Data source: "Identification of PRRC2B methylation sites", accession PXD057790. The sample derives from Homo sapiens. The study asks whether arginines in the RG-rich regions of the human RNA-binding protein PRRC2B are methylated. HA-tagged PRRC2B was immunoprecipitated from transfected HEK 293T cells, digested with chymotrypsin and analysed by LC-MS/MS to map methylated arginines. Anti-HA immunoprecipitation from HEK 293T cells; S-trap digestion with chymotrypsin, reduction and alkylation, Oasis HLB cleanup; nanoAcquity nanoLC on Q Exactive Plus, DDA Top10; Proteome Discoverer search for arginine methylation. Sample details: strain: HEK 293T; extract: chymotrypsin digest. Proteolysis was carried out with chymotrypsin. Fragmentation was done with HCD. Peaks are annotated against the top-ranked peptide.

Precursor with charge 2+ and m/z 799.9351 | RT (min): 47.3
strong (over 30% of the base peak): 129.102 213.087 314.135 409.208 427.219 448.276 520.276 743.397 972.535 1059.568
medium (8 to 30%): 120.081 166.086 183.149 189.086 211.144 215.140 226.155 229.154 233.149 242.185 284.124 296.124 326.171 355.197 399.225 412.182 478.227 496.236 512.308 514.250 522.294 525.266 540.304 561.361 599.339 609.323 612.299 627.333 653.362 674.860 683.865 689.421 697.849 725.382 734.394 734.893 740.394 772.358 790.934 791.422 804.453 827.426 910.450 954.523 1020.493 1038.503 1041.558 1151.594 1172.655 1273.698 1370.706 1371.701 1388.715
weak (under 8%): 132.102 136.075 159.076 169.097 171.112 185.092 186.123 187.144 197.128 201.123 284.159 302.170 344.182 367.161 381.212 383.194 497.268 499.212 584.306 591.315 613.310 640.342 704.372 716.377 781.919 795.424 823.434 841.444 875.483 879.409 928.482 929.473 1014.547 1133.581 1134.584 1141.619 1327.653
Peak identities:
* 132.102 = y(1)
* 233.149 = y(2)
* 448.276 = y(4)
* 561.361 = y(5)
* 689.421 = y(6)
* 804.453 = y(7)
* 875.483 = y(8)
* 972.535 = y(9)
* 1059.568 = y(10)
* 1172.655 = y(11)
* 1273.698 = y(12)
* 1388.715 = y(13)
* 743.397 = y(14)++
* 211.144 = b(2)
* 326.171 = b(3)
* 427.219 = b(4)
* 540.304 = b(5)
* 627.333 = b(6)
* 795.424 = b(8)
* 910.450 = b(9)
* 1038.503 = b(10)
* 1151.594 = b(11)
* 640.342 = b(12)++
* 683.865 = b(13)++
* 734.394 = b(14)++
* 215.140 = y(2)-H2O
* 302.170 = y(3)-H2O
* 954.523 = y(9)-H2O
* 1041.558 = y(10)-H2O
* 1370.706 = y(13)-H2O
* 1371.701 = y(13)-NH3
* 409.208 = b(4)-H2O
* 522.294 = b(5)-H2O
* 609.323 = b(6)-H2O
* 1020.493 = b(10)-H2O
* 1133.581 = b(11)-H2O
* 674.860 = b(13)-H2O++
* 725.382 = b(14)-H2O++
* 183.149 = a(2)
* 399.225 = a(4)
* 512.308 = a(5)
* 599.339 = a(6)
* 790.934 = parent-H2O++
* 791.422 = parent-NH3++
* 169.097 = int PA
* 185.092 = int SP
* 189.086 = int ST
* 201.123 = int LS
* 213.087 = int PD
* 242.185 = int LK
* 284.124 = int PAD
* 296.124 = int PDT-H2O
* 314.135 = int PDT
* 412.182 = int PADQ
* 514.250 = int PDTLS
* 525.266 = int PADQL
* 653.362 = int PADQLK
* 734.893 = b(14)++ iso1
* 1134.584 = b(11)-H2O iso1
Best hit: LPDTLSPADQLKSTL
Reliability: confident
Mods: none
Elemental formula: C70H119N17O25
Calculated monoisotopic mass: 1597.8563 Da
Bond coverage: 14 of 14
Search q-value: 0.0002
Precursor neutral mass: 1597.856 Da
Order taken from the database: none